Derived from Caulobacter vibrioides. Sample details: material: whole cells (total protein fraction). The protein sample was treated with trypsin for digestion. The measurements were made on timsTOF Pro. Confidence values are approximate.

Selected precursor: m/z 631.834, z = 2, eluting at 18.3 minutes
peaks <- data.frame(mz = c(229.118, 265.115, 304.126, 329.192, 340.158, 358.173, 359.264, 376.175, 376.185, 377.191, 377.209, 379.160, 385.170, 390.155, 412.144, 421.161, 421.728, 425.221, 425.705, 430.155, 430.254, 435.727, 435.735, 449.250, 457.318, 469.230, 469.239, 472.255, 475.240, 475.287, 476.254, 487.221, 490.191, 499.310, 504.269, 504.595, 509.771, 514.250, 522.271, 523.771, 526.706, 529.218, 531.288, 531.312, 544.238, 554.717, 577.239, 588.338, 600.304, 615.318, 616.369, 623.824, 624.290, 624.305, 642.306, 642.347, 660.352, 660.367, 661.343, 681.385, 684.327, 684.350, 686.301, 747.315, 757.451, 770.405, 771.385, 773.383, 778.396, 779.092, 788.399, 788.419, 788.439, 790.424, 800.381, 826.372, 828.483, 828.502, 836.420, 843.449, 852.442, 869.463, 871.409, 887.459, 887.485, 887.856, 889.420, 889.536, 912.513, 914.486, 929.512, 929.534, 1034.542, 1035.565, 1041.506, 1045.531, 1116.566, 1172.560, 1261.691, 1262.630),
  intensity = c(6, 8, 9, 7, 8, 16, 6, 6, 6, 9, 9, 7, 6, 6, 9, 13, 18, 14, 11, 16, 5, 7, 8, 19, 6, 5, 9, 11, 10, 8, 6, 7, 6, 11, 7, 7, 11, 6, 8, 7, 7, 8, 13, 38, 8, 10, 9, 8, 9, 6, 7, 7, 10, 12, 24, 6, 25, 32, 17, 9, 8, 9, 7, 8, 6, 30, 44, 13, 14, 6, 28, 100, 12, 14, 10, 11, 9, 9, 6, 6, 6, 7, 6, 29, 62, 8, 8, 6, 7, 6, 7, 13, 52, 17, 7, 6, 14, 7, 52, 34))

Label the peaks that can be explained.
359.26 y3; 531.31 y5; 660.35 y6; 788.42 y7; 887.49 y8; 1034.54 y9; 229.12 b2; 376.19 b3; 1116.57 b10; 642.35 y6-H2O; 770.41 y7-H2O; 771.39 y7-NH3; 869.46 y8-H2O; 435.74 y8-NH3++; 358.17 b3-H2O; 430.16 int. QEGD

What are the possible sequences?
EVFVQEGDIVK (prob. 99%)